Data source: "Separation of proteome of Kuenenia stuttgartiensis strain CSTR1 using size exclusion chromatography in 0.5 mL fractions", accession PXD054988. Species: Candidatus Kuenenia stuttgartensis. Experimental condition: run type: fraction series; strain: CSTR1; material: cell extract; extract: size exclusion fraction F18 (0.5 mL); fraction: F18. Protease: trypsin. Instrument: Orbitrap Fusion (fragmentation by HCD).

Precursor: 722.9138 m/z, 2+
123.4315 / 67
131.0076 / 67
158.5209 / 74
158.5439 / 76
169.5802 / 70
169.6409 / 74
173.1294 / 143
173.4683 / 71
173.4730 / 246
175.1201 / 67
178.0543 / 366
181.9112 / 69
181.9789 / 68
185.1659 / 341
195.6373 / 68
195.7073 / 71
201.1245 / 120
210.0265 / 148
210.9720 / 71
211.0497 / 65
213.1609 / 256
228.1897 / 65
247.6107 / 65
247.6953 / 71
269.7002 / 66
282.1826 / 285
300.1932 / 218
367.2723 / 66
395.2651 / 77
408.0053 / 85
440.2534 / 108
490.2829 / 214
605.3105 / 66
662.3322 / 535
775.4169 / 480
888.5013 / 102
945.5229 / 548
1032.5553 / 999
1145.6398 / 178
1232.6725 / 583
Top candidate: VLSISGLLGDAIMR
Certainty: 0.99
Alternative assignments: none found
Calculated mass: 1443.8119 Da
Precursor error: +0.8 ppm
Intensity explained: 70%
Cleavages seen: 10 of 13
Protein match: Ribose-phosphate pyrophosphokinase (PrsA, Q1Q7H2)
Protein positions: 297-310
Marked peaks: internal-LS-28 at 173.1294, y1 at 175.1201, a2 at 185.1659, internal-LS at 201.1245, b2 at 213.1609, b3-18 at 282.1826, b3 at 300.1932, b4-18 at 395.2651, y4 at 490.2829, y5 at 605.3105, y6 at 662.3322, y7 at 775.4169, y8 at 888.5013, y9 at 945.5229, y10 at 1032.5553, y11 at 1145.6398, y12 at 1232.6725